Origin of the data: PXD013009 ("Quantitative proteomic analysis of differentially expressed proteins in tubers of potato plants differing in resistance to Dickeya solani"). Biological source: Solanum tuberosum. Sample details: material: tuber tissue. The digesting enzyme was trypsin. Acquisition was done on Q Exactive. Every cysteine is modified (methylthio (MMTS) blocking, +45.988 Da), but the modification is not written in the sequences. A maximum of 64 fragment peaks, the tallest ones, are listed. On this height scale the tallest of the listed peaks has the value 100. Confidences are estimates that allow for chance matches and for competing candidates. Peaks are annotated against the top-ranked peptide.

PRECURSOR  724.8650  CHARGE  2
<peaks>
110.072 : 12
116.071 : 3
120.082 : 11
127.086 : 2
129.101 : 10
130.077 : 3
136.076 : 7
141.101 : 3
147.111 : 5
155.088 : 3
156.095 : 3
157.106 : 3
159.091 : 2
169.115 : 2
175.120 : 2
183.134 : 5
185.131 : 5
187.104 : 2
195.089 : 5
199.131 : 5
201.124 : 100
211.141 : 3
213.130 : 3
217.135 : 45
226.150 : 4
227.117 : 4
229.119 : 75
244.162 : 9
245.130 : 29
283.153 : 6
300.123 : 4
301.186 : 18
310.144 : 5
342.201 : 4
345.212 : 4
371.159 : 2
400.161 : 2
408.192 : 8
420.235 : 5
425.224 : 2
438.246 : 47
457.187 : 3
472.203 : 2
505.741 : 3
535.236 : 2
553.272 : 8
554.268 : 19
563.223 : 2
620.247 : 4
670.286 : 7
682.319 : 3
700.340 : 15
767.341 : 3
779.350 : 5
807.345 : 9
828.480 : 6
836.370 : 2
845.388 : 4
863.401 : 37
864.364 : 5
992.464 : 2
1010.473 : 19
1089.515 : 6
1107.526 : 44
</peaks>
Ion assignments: [(147.11, "y1 +K"), (244.16, "y2 +P"), (301.19, "y3 +G"), (438.25, "y4 +H"), (553.27, "y5 +D"), (700.34, "y6 +F"), (863.40, "y7 +Y"), (1010.47, "y8 +F"), (505.74, "y8^2+"), (1107.53, "y9 +P"), (554.27, "y9^2+"), (229.12, "b2 +DI"), (342.20, "b3 +I"), (129.10, "y1-H2O"), (420.24, "y4-H2O"), (845.39, "y7-H2O"), (992.46, "y8-H2O"), (1089.52, "y9-H2O"), (201.12, "a2"), (195.09, "internal HG"), (217.14, "internal PF-CO"), (245.13, "internal PF"), (400.16, "internal FDH"), (408.19, "internal PFY"), (563.22, "internal YFDH"), (670.29, "internal PFYFD"), (807.35, "internal PFYFDH"), (110.07, "imm(H)"), (120.08, "imm(F)"), (136.08, "imm(Y)")]
Proposed peptides:
  DIIPFYFDHGPK: 99%
Mods: none
Chemical formula: C71H97N15O18
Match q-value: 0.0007
Source protein: Probable inactive patatin-3-Kuras 1 (pat3-k1, Q3YJS9)
Protein positions: 89-100
Residues whose order the peaks leave open: D1-I2